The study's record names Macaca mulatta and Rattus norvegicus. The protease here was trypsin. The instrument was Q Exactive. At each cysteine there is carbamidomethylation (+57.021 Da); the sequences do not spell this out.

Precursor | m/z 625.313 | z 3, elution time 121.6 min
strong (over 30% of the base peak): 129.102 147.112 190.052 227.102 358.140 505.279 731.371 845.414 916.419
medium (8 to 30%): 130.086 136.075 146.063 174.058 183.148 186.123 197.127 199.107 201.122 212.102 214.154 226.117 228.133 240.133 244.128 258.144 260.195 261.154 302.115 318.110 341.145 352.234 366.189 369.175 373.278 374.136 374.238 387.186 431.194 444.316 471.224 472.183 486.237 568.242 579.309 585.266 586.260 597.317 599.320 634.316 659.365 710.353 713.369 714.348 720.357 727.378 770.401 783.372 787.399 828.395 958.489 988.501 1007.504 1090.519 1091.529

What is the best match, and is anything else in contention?
#1 (+42.01)-M(+15.99)QLKPMEINPEMLNK: 95%

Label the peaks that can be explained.
y1 +K (147.112), y2 +N (261.154), y3 +L (374.238), y4 +M (505.279), y5 +E (634.316), y6 +P (731.371), y6^2 (366.189), y7 +N (845.414), y8 +I (958.489), b1 +(+42.01)-M(+15.99) (190.052), b2 +Q (318.110), b3 +L (431.194), b7 (916.419), y1-H2O (129.102), y1-NH3 (130.086), y2-NH3 (244.128), y6-NH3 (714.348), y7-NH3 (828.395), y13-NH3^2 (770.401), internal PE-CO (199.107), internal NP (212.102), internal PE (227.102), internal IN (228.133), internal NPE (341.145), internal PME (358.140), internal PMEI (471.224), internal NPEM (472.183), internal KPME (486.237), internal PMEIN (585.266)
Likely interfering peptide: EKEPIVGSTDYGKDEDSAEALLK (4+, m/z 624.31): b2 (258.144), y2 (260.195), y3 (373.278), b3 (387.186), y4 (444.316), b5 (597.317), y10 (1090.519)